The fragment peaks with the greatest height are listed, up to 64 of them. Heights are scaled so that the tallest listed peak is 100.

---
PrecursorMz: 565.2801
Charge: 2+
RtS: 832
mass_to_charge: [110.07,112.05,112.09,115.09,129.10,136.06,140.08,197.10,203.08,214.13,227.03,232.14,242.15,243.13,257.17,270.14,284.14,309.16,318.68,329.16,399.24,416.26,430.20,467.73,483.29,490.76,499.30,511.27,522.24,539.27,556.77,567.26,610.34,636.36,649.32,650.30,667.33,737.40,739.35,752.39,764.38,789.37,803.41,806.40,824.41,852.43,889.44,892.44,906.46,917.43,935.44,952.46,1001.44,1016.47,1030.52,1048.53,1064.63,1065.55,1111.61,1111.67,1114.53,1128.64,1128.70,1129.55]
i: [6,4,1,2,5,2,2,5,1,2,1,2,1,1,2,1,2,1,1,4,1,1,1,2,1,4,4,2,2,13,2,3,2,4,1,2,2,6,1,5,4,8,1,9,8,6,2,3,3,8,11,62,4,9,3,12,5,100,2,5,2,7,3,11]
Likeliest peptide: GRDTHM[+15.9949]RQI
Certainty: 90%
Runners-up: none close
Chemical formula: C44H76N18O15S
Precursor mass error: -0.2 ppm
Explained intensity: 22%
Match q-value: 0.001
Source protein: Anaphase-promoting complex subunit 10 (ANAPC10, Q9UM13)
Position in protein: 148-156
Protein's organism: Homo sapiens
Observed mass: 1128.546 Da
Stretches of unproven order: G1-R2, R7-I9
Ions assigned:
416.26: y3
214.13: b2
329.16: b3
430.20: b4
567.26: b5
284.14: b5(2+)
242.15: y2-H2O
243.13: y2-NH3
399.24: y3-NH3
499.30: y4-CH4SO
636.36: y5-CH4SO
737.40: y6-CH4SO
852.43: y7-CH4SO
197.10: b2-NH3
650.30: b6-CH4SO
806.40: b7-CH4SO
539.27: a5
556.77: prec-NH3(2+)
1129.55: prec
110.07: immonium H
112.09: immonium R-NH3

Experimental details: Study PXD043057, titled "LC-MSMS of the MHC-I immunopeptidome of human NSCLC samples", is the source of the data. Organism(s): Homo sapiens. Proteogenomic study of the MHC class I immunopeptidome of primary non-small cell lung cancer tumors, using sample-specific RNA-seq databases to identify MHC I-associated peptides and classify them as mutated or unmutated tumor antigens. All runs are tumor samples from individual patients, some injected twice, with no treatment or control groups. Protease treatment was omitted before the peptides were measured. Instrument of acquisition: orbitrap.